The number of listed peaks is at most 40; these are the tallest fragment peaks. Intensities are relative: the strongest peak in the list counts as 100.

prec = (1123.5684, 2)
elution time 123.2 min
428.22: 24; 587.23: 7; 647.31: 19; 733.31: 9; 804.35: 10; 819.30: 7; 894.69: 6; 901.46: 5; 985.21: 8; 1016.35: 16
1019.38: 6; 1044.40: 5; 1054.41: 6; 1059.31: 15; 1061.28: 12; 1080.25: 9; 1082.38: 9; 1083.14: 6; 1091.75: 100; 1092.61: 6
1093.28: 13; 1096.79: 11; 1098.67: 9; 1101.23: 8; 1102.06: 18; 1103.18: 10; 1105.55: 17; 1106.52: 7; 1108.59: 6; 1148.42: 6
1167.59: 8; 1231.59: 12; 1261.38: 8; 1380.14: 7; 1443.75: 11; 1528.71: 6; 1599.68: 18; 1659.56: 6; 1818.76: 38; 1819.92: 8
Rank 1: (+229.16)-AC(+57.02)ADATLSQ(+0.98)ITNNIDPVGR (0.90)
Elemental formula: C90[13C]4H157N26[15N]O34S | Calculated monoisotopic mass: 2245.1212 Da | Bonds covered: 7 of 18 | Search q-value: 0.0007 | Protein: Guanine nucleotide-binding protein G(I)/G(S)/G(T) subunit beta-1 (Gnb1, P62874) | Residues: 24-42 | Protein's organism: Mus musculus | Residues the ladder does not order: A1-D4, L7-S8, T11-D15, P16-R19
Ions assigned:
* 428.22 = y_4
* 985.21 = y_9
* 1098.67 = y_10
* 1528.71 = y_14
* 1599.68 = y_15
* 647.31 = b_4
* 819.30 = b_6
* 1019.38 = b_8
* 1148.42 = b_9
* 1261.38 = b_10
* 1818.76 = b_15
* 1819.92 = b_15 M+1

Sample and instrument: The material is from Mus musculus. Recorded for this sample: strain: C57BL/6J background; material: hippocampus; time: postnatal day 20; extract: total proteome (phospho-enrichment flow-through), high-pH reversed-phase fraction; tmt mix: 5 control and 5 Ndr1/2 double knockout hippocampi; fraction: high-pH fraction 4. Enzymatic digestion was performed using trypsin. How were the spectra acquired? On Orbitrap Eclipse, using CID. Fragments were measured at unit resolution, so match them within 0.5 m/z.